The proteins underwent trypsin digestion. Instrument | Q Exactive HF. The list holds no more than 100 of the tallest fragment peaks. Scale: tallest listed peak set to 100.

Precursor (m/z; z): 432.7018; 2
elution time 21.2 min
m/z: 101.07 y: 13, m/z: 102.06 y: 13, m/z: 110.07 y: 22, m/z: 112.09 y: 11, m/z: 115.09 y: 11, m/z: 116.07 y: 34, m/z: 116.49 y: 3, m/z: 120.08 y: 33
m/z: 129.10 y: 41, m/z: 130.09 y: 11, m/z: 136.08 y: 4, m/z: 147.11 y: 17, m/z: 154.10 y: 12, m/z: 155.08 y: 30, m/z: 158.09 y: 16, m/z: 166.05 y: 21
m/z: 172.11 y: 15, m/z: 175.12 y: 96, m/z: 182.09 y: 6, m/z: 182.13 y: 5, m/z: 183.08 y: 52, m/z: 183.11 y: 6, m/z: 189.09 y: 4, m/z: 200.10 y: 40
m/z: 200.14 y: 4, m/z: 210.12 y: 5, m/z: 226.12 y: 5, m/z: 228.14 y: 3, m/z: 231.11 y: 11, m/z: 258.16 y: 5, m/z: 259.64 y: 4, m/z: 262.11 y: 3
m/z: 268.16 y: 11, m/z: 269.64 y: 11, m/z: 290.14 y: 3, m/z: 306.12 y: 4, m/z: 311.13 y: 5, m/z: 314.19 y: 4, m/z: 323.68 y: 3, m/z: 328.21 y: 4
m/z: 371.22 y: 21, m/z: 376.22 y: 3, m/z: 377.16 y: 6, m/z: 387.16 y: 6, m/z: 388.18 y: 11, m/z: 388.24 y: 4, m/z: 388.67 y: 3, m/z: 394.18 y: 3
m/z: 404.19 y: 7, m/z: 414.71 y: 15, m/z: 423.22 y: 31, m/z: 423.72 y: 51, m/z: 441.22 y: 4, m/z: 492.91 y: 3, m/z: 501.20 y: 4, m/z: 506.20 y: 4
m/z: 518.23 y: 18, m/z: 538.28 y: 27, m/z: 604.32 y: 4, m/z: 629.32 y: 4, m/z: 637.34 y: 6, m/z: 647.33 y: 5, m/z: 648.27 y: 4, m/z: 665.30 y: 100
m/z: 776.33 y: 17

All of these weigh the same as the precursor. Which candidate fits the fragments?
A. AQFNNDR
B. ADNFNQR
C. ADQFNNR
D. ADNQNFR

The peptide is AQFNNDR (A). A count of matched b and y ions gives 6 for A, 1 for B, 1 for C and 1 for D.

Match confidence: 99%
Fragment ions: 101.07 is Imm-Q | 112.09 is Imm-R-NH3 | 120.08 is Imm-F | 158.09 is y1-NH3 | 172.11 is a2 | 175.12 is y1 | 182.09 is b2-H2O | 183.08 is b2-NH3 | 200.10 is b2 | 290.14 is y2 | 387.16 is y3-NH3 | 388.18 is y6-H2O^2 | 388.67 is y6-NH3^2 | 404.19 is y3 | 501.20 is y4-NH3 | 518.23 is y4 | 648.27 is y5-NH3 | 665.30 is y5 | 776.33 is y6-NH3